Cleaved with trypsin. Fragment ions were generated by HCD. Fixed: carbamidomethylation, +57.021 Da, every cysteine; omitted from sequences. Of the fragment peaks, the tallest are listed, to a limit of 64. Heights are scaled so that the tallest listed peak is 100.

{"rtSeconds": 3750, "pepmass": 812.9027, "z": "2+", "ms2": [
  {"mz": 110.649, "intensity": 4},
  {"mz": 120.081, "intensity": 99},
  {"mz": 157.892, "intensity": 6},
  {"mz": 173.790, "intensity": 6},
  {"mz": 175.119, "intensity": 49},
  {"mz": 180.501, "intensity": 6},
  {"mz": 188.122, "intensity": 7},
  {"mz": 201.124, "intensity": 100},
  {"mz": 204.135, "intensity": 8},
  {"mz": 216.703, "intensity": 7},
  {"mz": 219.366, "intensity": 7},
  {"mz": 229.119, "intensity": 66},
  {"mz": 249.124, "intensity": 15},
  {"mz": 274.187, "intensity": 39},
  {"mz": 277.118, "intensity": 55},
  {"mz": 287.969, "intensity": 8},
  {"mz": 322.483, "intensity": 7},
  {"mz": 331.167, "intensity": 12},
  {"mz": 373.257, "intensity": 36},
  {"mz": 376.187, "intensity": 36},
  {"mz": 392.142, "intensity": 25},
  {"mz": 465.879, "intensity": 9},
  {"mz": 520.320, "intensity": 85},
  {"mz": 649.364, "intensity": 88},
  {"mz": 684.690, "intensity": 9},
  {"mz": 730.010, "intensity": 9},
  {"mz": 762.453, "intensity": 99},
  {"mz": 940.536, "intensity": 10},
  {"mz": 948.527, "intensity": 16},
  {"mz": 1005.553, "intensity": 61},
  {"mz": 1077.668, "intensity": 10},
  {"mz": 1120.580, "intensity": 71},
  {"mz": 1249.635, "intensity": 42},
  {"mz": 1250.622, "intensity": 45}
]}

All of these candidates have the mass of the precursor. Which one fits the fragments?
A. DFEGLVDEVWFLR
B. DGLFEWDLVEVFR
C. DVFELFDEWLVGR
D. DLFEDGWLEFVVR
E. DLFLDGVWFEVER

Selected: D, DLFEDGWLEFVVR. Totals of matched b and y ions: 2 for A, 3 for B, 1 for C, 12 for D and 4 for E.

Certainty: 99%
Assignments:
201.124  a2
762.453  y6
120.081  Imm-F
649.364  y5
520.320  y4
1120.580  y9
229.119  b2
1005.553  y8
277.118  internal FE
175.119  y1
1249.635  y10
274.187  y2
373.257  y3
376.187  b3
948.527  y7
249.124  internal FE-CO